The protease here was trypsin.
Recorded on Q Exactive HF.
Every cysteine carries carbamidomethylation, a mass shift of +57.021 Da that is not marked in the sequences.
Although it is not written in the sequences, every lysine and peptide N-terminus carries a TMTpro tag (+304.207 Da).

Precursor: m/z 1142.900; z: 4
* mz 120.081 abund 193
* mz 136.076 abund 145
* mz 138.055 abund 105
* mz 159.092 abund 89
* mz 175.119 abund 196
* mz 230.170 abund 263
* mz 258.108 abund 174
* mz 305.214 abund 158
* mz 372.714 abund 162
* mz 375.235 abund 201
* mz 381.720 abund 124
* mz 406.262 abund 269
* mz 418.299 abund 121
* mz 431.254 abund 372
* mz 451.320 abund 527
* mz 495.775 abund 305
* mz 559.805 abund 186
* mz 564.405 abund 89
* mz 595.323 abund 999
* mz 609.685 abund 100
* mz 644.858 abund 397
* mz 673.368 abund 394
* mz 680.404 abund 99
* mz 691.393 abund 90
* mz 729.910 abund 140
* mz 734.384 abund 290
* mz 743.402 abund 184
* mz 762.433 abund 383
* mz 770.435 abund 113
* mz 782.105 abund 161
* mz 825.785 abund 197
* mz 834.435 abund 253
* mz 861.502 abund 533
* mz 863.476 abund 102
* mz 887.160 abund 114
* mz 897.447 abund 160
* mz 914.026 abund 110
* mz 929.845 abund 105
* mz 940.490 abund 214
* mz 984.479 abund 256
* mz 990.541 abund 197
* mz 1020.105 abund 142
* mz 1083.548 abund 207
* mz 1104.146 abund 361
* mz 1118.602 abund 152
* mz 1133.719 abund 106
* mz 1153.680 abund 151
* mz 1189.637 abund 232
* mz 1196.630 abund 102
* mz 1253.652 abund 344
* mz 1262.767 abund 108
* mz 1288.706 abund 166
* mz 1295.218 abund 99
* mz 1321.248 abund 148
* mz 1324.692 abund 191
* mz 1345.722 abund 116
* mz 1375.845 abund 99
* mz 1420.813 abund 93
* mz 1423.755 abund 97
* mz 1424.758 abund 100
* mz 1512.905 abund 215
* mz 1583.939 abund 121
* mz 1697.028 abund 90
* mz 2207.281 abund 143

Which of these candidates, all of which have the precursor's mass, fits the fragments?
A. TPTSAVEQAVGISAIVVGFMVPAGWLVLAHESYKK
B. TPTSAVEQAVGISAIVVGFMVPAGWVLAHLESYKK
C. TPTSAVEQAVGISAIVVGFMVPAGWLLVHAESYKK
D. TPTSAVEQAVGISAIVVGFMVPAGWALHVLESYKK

B, which is TPTSAVEQAVGISAIVVGFMVPAGWVLAHLESYKK. Looking at matched b and y ions, we get 19 for A, 22 for B, 18 for C and 19 for D.

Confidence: firm
Assigned peaks: 861.502 (b6), 451.320 (y1), 762.433 (b5), 1104.146 (y14++), 406.262 (b1), 1189.637 (b9), 1512.905 (y7), 990.541 (b7), 120.081 (Imm-F), 1288.706 (b10), 305.214 (tag ion), 1118.602 (b8), 1153.680 (y15++), 1321.248 (y18++), 136.076 (Imm-Y), 2207.281 (y14), 1020.105 (y12++), 1583.939 (y8), 1345.722 (b11), 1262.767 (y5), 1133.719 (y4), 1375.845 (y6), 680.404 (y12+++), 691.393 (b4), 1697.028 (y9), 159.092 (Imm-W)